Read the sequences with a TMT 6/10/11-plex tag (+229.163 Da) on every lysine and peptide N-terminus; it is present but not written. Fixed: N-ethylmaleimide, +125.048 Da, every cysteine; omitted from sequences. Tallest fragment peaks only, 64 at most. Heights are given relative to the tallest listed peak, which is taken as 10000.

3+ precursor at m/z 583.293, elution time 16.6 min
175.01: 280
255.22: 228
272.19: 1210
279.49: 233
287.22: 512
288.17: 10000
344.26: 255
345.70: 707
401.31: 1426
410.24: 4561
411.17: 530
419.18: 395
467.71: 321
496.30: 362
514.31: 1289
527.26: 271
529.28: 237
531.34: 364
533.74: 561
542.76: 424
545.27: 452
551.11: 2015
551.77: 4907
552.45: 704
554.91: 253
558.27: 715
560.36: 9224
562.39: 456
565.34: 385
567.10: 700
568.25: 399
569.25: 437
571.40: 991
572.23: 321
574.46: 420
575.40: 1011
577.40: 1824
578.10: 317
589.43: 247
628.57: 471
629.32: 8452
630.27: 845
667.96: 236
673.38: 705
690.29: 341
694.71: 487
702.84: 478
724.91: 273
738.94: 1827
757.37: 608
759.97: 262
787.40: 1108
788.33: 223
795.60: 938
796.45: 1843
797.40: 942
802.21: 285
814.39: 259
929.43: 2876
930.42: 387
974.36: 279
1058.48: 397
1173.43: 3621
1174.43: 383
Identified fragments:
288.17: y4 2+
560.36: y9 2+
629.32: b4
410.24: y6 2+ or y3-H2O
1173.43: b9
929.43: b7
796.45: b6-H2O
738.94: b11 2+
577.40: precursor-H2O 3+
401.31: b2 or y6-H2O 2+
514.31: b3
272.19: y2
787.40: b12 2+
575.40: y4
797.40: b6-H2O iso1
630.27: b4 iso1
558.27: y4-NH3
345.70: y5 2+
673.38: y5-NH3
757.37: b5
702.84: y12 2+
1058.48: b8
930.42: b7 iso1
1174.43: b9 iso1
690.29: y5
467.71: y7 2+
814.39: b6
344.26: b1
255.22: y2-NH3
Potential peptides: {"NGLDQGDEDFRPR": "99%"}
Modified residues: only the fixed ones
Molecular formula: C70[13C]4H115N22[15N]O26
Calculated monoisotopic mass: 1746.8488 Da
Precursor neutral mass: 1746.857 Da

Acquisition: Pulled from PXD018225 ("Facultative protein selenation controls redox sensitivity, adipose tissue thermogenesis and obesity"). The material is from Mus musculus. Protease: trypsin. Instrument used: LTQ Orbitrap Velos. Fragmentation used: CID. Expect fragment mass errors of up to 0.5 m/z.